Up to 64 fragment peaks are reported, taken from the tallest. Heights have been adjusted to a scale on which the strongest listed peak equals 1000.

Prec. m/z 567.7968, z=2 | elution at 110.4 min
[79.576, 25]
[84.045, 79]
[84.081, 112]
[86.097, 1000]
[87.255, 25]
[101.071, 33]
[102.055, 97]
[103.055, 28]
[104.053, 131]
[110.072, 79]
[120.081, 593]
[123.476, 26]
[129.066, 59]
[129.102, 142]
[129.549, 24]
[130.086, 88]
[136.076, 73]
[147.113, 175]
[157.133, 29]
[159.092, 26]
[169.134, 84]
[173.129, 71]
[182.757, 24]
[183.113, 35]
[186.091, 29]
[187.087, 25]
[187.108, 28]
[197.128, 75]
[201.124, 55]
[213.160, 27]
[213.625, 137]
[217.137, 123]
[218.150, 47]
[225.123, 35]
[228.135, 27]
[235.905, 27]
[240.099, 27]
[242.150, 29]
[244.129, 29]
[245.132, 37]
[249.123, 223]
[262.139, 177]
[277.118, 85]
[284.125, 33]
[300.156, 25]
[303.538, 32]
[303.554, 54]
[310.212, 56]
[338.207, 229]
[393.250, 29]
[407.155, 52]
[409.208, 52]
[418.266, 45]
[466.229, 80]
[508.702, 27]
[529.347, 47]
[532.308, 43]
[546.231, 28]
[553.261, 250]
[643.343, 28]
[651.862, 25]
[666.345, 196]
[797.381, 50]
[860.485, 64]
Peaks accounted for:
mz,ion
84.045,a1
84.081,imm K-NH3
86.097,imm L/I
101.071,imm Q
104.053,imm M
120.081,imm F
129.102,y1-H2O
130.086,y1-NH3
147.113,y1
173.129,int. IS-CO
183.113,int. IS-H2O
197.128,a2
201.124,int. IS
217.137,int. LM-CO
225.123,b2
244.129,y2-H2O
245.132,int. LM
262.139,y2
310.212,a3
338.207,b3
407.155,int. SGFD
409.208,y3
466.229,y4
553.261,y5
666.345,y6
797.381,y7
First choice: (-17.03)-QLLMISGFDK
Confidence: 99%
Formula: C52H83N11O15S
Precursor error: -0.0 ppm
Explained intensity: 69%
Protein: Aspartate--tRNA ligase (aspS, P67014)
Taxon: Staphylococcus aureus

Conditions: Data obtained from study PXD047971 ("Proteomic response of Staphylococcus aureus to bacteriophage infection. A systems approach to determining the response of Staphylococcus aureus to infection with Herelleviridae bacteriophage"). The sample was obtained from Staphylococcus aureus. Experimental condition: strain: SA191REV (sequence type 239); material: cells; medium: LB. The digest was prepared with trypsin. MS used: Q Exactive HF.